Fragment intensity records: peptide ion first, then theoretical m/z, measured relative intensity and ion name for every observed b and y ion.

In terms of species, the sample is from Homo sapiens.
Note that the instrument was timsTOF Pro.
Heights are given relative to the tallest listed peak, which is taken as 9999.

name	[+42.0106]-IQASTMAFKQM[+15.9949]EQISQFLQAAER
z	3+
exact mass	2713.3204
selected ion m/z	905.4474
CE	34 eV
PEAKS
375.199[9999] "y3"
446.236[8544] "y4"
574.294[1256] "y5"
687.378[4069] "y6"
712.831[3918] "b12++"
776.860[954] "b13++"
833.402[6078] "b14++"
834.447[3818] "y7"
876.918[4321] "b15++"
940.948[5126] "b16++"
962.505[2060] "y8"
1049.537[452] "y9"
1162.621[2060] "y10"
1206.090[3769] "b21++"

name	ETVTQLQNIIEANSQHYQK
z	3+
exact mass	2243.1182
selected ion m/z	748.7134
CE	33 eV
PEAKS
559.272[9999] "b5"
609.299[5644] "y10++"
665.841[5698] "y11++"
672.356[3117] "b6"
786.892[4677] "y13++"
790.384[2312] "y6"
843.434[4301] "y14++"
904.427[2903] "y7"
907.463[3654] "y15++"
914.458[484] "b8"
957.987[4785] "y16++"
975.464[2419] "y8"
1007.521[4731] "y17++"
1104.507[5590] "y9"
1217.591[3547] "y10"

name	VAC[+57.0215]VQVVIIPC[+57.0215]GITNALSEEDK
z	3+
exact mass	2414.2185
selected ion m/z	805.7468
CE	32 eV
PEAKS
304.132[4533] "y5++"
391.182[5912] "y3"
558.270[2444] "b5"
560.280[3244] "y10++"
607.257[1244] "y5"
657.339[4843] "b6"
668.806[5600] "y12++"
717.332[9999] "y13++"
720.341[3510] "y6"
756.407[1644] "b7"
773.875[4133] "y14++"
791.378[1466] "y7"
830.417[7245] "y15++"
869.491[4533] "b8"
879.951[2888] "y16++"
905.421[4399] "y8"
982.575[6132] "b9"
1006.469[2800] "y9"
1176.574[2978] "y11"
1336.605[2267] "y12"
1433.658[6176] "y13"

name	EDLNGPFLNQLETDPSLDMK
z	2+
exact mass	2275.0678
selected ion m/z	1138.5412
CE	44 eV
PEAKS
472.204[6108] "b4"
529.225[9999] "b5"
690.349[5039] "y6"
906.424[2137] "y8"
1148.550[6718] "y10"
1276.609[2595] "y11"

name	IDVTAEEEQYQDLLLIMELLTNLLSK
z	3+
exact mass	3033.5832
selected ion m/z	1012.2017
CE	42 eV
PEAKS
574.356[6318] "y5"
629.314[9521] "b6"
675.404[4719] "y6"
788.488[7441] "y7"
887.399[7597] "b8"
901.572[9999] "y8"

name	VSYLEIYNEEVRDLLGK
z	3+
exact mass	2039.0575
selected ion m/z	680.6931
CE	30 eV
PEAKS
463.255[5000] "b4"
529.796[555] "y9++"
586.817[6386] "y10++"
592.298[4389] "b5"
668.349[6664] "y11++"
724.891[6777] "y12++"
789.412[9999] "y13++"
800.499[3000] "y7"
845.954[8554] "y14++"
927.486[6664] "y15++"
971.002[4943] "y16++"
1172.627[2444] "y10"
1335.690[5776] "y11"

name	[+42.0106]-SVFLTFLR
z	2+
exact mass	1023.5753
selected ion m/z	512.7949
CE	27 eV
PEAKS
229.118[9999] "b2"
376.187[6533] "b3"
489.271[9306] "b4"
536.319[6235] "y4"
649.403[6235] "y5"
796.472[7128] "y6"

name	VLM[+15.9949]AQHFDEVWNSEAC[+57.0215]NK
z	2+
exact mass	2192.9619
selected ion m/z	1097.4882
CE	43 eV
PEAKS
492.223[9999] "y4"
559.291[3393] "b5"
696.350[5000] "b6"
1008.420[1875] "y8"
1702.753[4909] "b14"

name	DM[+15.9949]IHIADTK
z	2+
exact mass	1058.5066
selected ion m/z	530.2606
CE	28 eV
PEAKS
248.160[8197] "y2"
263.070[6830] "b2"
363.187[7651] "y3"
376.154[3442] "b3"
434.225[4426] "y4"
513.213[9999] "b4"
547.309[1476] "y5"
626.297[2186] "b5"
684.367[3825] "y6"
697.334[3115] "b6"
797.452[4753] "y7"
812.361[8251] "b7"
913.408[5029] "b8"

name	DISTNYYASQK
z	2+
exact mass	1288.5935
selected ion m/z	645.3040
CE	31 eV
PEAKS
229.118[1236] "b2"
275.171[1243] "y2"
316.150[1121] "b3"
362.203[2893] "y3"
417.198[571] "b4"
433.241[5244] "y4"
531.241[2052] "b5"
596.304[9999] "y5"
694.304[1515] "b6"
759.367[4816] "y6"
857.368[1658] "b7"
873.410[6821] "y7"
928.405[686] "b8"
974.458[1726] "y8"
1015.437[319] "b9"
1061.490[7485] "y9"

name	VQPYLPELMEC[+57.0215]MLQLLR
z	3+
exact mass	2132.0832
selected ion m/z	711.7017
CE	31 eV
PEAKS
228.134[2632] "b2"
288.203[3650] "y2"
387.239[5053] "y6++"
401.287[2280] "y3"
467.254[5405] "y7++"
529.346[5156] "y4"
597.296[2876] "y9++"
601.334[1859] "b5"
642.430[2666] "y5"
698.387[2246] "b6"
766.885[4841] "y12++"
773.470[2561] "y6"
823.427[9999] "y13++"
827.430[3088] "b7"
933.501[1614] "y7"
940.514[4560] "b8"
953.485[2386] "y15++"
1062.543[3474] "y8"
1071.554[1088] "b9"
1193.584[3755] "y9"
1360.628[1684] "b11"
1435.711[947] "y11"
1532.763[1228] "y12"

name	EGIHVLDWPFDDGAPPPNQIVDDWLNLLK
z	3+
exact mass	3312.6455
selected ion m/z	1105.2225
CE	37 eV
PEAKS
649.367[5405] "b6"
776.857[6933] "b14++"
825.383[4838] "b15++"
881.480[9999] "y15++"
979.458[4033] "b18++"
1115.609[3225] "y9"

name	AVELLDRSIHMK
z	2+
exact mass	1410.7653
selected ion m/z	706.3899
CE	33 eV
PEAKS
300.155[9999] "b3"
413.239[9481] "b4"
526.324[2727] "b5"
886.456[9091] "y7"
999.540[4804] "y8"
1112.625[3830] "y9"
1241.667[6362] "y10"